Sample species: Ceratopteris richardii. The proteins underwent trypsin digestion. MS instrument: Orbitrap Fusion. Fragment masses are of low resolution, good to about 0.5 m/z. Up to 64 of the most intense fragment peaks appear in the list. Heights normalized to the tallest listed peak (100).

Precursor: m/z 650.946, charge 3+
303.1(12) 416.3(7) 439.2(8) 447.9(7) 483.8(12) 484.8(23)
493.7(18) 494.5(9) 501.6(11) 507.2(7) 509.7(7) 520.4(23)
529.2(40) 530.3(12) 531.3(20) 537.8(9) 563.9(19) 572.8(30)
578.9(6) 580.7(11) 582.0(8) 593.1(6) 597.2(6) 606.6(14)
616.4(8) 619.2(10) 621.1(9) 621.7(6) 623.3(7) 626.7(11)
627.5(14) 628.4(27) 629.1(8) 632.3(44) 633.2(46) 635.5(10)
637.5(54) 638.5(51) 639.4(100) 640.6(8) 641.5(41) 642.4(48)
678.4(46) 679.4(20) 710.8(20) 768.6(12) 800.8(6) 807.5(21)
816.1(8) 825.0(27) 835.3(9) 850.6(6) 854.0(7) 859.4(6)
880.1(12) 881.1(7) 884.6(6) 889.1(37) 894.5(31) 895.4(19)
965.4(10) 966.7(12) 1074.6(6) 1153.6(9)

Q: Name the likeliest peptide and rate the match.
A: QHGGDM[Oxidation]EGSAASEFDLQR (0.98)

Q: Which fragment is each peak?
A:
y2+	303.1
y3+	416.3
y7++	447.9
b10-H2O++	484.8
b10++	493.7
b11-H2O++	520.4
b11++	529.2
y4+	531.3
b12-H2O++	563.9
b12++	572.8
y11-H2O++	582.0
b13-H2O++	628.4
b13++	637.5
b6+	642.4
y5+	678.4
y5+ isotope	679.4
b14++	710.8
b15++	768.6
y6+	807.5
b16-H2O++	816.1
b16++	825.0
b17-H2O++	880.1
b17++	889.1
y7+	894.5
y7+ isotope	895.4
y8+	965.4

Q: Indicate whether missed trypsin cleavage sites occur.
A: None were missed.